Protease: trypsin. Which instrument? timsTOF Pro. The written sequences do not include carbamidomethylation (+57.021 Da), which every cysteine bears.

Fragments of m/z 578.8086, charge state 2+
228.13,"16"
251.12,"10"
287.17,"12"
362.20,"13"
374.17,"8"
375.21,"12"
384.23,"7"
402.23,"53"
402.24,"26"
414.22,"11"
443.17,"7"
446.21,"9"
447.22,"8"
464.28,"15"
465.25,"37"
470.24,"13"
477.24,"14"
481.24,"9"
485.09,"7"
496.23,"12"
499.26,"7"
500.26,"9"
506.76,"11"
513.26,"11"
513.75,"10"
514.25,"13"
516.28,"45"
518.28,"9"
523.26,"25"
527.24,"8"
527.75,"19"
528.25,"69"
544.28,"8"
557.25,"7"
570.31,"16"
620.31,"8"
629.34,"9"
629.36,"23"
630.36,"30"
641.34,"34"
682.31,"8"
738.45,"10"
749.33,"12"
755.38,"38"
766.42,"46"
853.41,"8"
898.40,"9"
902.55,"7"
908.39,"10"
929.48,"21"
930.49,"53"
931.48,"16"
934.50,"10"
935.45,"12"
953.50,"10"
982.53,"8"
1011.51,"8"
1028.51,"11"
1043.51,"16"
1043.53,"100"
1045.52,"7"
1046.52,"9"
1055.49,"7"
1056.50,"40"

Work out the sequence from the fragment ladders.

For precursor m/z 578.8086 and charge 2+: neutral mass 1155.603 Da.

y ladder (C-terminus first), start = water + proton (19.018):
y? 402.24: +383.22 = unidentified residues
y? 516.28: +114.04 = N
y? 629.36: +113.08 = L/I
y? 766.42: +137.06 = H
y? 929.48: +163.06 = Y
y? 1043.53: +114.05 = N
From: last y ion; to: whole peptide (MH+); difference: 113.08 = L/I

Take a proton (1.007) as the start and read the b series from the N-terminus:
b2 228.13: +227.12 = a gap that may be A + R, or L/I + N, or Q + V (this step gives no order)
b4 528.25: +300.12 = a gap that may be H + Y, or N + W (this step gives no order)
b5 641.34: +113.09 = L/I
b6 755.38: +114.04 = N
Delta mass, final b ion to full peptide (MH+ minus water): 383.22 = unidentified residues

That gives LNYHLN{383.22}; these steps do not settle the rest. Any L could be I.

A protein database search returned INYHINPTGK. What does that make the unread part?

383.22: PTGK, 383.217 by calculation
Peptide mass: 1155.604 Da (calculated).

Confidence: 99%
Explained peaks: y4 (402.24); y5 (516.28); y6 (629.36); y7 (766.42); y8 (929.48); y8^2+ (465.25); y9 (1043.53); b2 (228.13); b4 (528.25); b5 (641.34); b6 (755.38); b8^2+ (477.24); y3-H2O (287.17); y4-H2O (384.23); y9-H2O^2+ (513.26); y9-NH3^2+ (513.75); b3-NH3 (374.17); a4 (500.26); internal YHI (414.22); y9-NH3^2+ M+1 (514.25)